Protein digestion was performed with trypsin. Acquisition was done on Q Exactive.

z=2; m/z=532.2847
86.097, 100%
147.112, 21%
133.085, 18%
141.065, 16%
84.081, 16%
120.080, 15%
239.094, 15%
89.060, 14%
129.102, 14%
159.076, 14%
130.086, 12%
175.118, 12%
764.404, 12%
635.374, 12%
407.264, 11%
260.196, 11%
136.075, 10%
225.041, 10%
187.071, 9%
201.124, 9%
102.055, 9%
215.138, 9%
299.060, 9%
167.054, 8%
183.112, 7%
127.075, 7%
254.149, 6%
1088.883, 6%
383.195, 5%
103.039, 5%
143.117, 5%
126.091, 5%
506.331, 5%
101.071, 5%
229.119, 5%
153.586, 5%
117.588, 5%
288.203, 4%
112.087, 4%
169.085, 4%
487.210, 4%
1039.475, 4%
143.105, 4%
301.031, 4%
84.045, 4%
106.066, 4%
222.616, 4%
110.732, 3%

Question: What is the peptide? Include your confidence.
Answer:
1. ADLEEVFLK - 0.99

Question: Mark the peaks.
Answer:
Imm-E-H2O 84.045
Imm-K-NH3 84.081
Imm-L/I 86.097
Imm-E 102.055
Imm-F 120.080
y1-H2O 129.102
y1-NH3 130.086
y1 147.112
a2 159.076
b2 187.071
DL-CO internal 201.124
DL internal 229.119
y2 260.196
y3 407.264
y4 506.331
y5 635.374

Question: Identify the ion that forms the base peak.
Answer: m/z 86.097 represents Imm-L/I, namely the immonium ion of leucine or isoleucine.